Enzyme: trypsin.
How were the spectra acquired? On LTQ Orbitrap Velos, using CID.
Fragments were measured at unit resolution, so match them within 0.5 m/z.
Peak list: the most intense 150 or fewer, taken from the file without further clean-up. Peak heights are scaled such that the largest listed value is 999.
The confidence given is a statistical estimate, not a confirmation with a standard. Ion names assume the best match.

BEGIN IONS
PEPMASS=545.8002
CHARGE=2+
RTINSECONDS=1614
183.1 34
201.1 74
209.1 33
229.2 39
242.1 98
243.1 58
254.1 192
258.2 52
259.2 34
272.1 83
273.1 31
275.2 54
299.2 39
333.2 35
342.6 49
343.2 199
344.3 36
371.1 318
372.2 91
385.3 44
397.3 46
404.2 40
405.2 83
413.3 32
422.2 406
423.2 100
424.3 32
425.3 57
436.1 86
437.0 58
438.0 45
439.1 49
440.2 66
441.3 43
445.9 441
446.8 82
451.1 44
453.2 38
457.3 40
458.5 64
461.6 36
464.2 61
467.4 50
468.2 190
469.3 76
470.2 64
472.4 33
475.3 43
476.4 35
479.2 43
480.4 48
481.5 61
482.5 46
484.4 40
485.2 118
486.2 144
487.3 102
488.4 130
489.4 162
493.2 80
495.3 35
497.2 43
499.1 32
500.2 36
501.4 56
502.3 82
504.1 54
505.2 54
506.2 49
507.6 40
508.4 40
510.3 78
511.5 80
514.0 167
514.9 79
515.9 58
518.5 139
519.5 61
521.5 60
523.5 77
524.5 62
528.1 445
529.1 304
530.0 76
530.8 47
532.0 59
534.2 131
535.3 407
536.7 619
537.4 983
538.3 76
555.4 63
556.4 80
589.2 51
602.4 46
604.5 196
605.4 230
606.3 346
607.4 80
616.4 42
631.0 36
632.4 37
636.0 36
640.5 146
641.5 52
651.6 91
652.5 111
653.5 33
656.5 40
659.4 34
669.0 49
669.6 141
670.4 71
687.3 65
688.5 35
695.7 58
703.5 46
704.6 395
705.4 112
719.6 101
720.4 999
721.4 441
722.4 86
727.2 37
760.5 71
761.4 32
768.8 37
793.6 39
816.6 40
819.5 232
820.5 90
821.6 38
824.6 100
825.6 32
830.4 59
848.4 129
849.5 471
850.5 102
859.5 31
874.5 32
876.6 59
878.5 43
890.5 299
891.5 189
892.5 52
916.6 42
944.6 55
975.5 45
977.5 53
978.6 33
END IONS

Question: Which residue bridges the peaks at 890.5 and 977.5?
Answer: A residue mass of 87.0, that of serine (S), matches the observed gap of 87.0.

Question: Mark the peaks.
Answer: [(275.2, "y2 +QK"), (422.2, "y3 +M[Oxidation]"), (535.3, "y4 +I"), (606.3, "y5 +A"), (720.4, "y6 +N"), (819.5, "y7 +V"), (890.5, "y8 +A"), (445.9, "y8++"), (977.5, "y9 +S"), (489.4, "y9++"), (201.1, "b2 +LS"), (272.1, "b3 +A"), (371.1, "b4 +V"), (485.2, "b5 +N"), (556.4, "b6 +A"), (944.6, "b9 +IM[Oxidation]Q"), (258.2, "y2-NH3"), (404.2, "y3-H2O"), (183.1, "b2-H2O"), (254.1, "b3-H2O"), (468.2, "b5-NH3"), (343.2, "a4"), (536.7, "parent-H2O++"), (372.2, "b4 13C"), (423.2, "y3 13C"), (469.3, "b5-NH3 13C"), (607.4, "y5 13C"), (721.4, "y6 13C"), (820.5, "y7 13C"), (891.5, "y8 13C"), (978.6, "y9 13C")]

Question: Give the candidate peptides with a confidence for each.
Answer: LSAVNAIM[Oxidation]QK
Est. probability: 99%

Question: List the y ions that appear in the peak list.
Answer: y2, y3, y4, y5, y6, y7, y8 and y9.